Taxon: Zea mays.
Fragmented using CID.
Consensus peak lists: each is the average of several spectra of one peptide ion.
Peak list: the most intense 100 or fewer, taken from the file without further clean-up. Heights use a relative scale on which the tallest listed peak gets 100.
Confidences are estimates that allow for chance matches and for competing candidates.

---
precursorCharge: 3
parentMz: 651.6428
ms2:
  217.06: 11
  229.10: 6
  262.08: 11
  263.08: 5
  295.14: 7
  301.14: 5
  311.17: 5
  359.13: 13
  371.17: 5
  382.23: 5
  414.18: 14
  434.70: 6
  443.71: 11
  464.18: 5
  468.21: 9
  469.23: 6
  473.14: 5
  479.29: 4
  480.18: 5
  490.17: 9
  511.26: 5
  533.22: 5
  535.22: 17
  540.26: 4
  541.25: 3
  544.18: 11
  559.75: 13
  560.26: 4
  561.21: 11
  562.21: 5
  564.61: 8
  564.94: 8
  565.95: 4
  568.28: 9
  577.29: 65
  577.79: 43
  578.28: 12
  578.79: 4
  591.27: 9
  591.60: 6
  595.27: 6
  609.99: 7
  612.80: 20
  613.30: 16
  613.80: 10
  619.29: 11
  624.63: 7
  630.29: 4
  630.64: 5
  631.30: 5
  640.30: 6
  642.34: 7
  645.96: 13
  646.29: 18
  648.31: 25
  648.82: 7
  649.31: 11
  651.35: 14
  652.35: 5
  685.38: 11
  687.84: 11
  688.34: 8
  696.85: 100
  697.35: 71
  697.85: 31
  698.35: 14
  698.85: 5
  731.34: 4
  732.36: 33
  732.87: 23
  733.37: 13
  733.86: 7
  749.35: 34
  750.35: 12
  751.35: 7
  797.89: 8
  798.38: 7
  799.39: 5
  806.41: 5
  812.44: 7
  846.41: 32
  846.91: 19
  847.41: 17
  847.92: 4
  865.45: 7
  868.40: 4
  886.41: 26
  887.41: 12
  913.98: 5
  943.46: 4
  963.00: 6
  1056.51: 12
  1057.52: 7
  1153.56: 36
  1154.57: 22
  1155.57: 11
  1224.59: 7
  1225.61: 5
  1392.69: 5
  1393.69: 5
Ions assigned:
  464.18 y(3)
  535.22 y(4)
  749.35 y(6)
  886.41 y(7)
  443.71 y(7)(2+)
  1056.51 y(9)
  1153.56 y(10)
  577.29 y(10)(2+)
  1224.59 y(11)
  612.80 y(11)(2+)
  1392.69 y(13)
  696.85 y(13)(2+)
  732.36 y(14)(2+)
  797.89 y(15)(2+)
  846.41 y(16)(2+)
  564.61 y(16)(3+)
  262.08 b(2)
  359.13 b(3)
  490.17 b(4)
  561.21 b(5)
  630.29 y(5)-18
  731.34 y(6)-18
  868.40 y(7)-18
  434.70 y(7)-18(2+)
  568.28 y(10)-18(2+)
  687.84 y(13)-18(2+)
  295.14 b(3)-64
  473.14 b(4)-17
  544.18 b(5)-17
  533.22 a(5)
  645.96 precursor-17(3+)
  229.10 internal-PM
  311.17 internal-APAA
  371.17 internal-MAPA
  414.18 internal-NPMA
  468.21 internal-PMAPA
  263.08 b(2) isotope
  469.23 internal-PMAPA isotope
  562.21 b(5) isotope
  564.94 y(16)(3+) isotope
  577.79 y(10)(2+) isotope
  578.28 y(10)(2+) 2nd isotope
  578.79 y(10)(2+) 3rd isotope
  613.30 y(11)(2+) isotope
  613.80 y(11)(2+) 2nd isotope
  646.29 precursor-17(3+) isotope
  688.34 y(13)-18(2+) isotope
  697.35 y(13)(2+) isotope
  697.85 y(13)(2+) 2nd isotope
  698.35 y(13)(2+) 3rd isotope
  732.87 y(14)(2+) isotope
  733.37 y(14)(2+) 2nd isotope
  733.86 y(14)(2+) 3rd isotope
  750.35 y(6) isotope
  751.35 y(6) 2nd isotope
  798.38 y(15)(2+) isotope
  846.91 y(16)(2+) isotope
  847.41 y(16)(2+) 2nd isotope
  847.92 y(16)(2+) 3rd isotope
  887.41 y(7) isotope
  1057.52 y(9) isotope
  1154.57 y(10) isotope
  1155.57 y(10) 2nd isotope
  1225.61 y(11) isotope
  1393.69 y(13) isotope
ID: M[+15.9949]NPMAPAAPGLHTLAC[+57.0215]ER (confident)
PTMs: oxidation on M1 and carbamidomethylation on C16; Theoretical neutral mass: 1951.9067 Da